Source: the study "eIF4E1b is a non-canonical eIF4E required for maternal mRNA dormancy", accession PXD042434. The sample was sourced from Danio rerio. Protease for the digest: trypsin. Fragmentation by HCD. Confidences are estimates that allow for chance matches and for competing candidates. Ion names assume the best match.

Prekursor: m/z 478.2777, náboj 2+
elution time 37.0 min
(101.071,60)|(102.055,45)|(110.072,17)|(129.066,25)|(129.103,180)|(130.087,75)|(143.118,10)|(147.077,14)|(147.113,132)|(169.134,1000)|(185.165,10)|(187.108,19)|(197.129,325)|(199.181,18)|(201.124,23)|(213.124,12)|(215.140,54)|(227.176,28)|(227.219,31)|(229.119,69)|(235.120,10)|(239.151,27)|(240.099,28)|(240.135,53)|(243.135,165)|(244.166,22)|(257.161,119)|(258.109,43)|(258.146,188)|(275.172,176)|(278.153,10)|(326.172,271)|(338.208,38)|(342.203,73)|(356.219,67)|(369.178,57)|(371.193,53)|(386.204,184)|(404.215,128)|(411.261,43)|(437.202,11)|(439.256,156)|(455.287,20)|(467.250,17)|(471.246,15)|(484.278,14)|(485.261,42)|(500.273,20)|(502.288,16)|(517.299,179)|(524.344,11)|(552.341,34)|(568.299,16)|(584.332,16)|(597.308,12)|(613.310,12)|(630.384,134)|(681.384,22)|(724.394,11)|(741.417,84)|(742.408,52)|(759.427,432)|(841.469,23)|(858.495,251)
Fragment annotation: [(147.113, "y1"), (275.172, "y2"), (404.215, "y3"), (517.299, "y4"), (630.384, "y5"), (759.427, "y6"), (858.495, "y7"), (197.129, "b2"), (326.172, "b3"), (439.256, "b4"), (552.341, "b5"), (681.384, "b6"), (129.103, "y1-H2O"), (130.087, "y1-NH3"), (257.161, "y2-H2O"), (258.146, "y2-NH3"), (386.204, "y3-H2O"), (500.273, "y4-NH3"), (741.417, "y6-H2O"), (841.469, "y7-NH3"), (169.134, "a2"), (411.261, "a4"), (524.344, "a5"), (199.181, "internal II-CO"), (201.124, "internal VE-CO"), (215.140, "internal EI-CO"), (227.176, "internal II"), (229.119, "internal VE"), (240.099, "internal EQ-H2O"), (243.135, "internal EI"), (258.109, "internal EQ"), (338.208, "internal EII-H2O"), (342.203, "internal VEI"), (356.219, "internal EII"), (371.193, "internal IEQ"), (455.287, "internal VEII"), (484.278, "internal IIEQ"), (485.261, "internal EIIE"), (101.071, "Q immonium"), (102.055, "E immonium")]
Call: PVEIIEQK (99%)
Share of listed intensity explained: 91% | Bond coverage: 7 of 7 | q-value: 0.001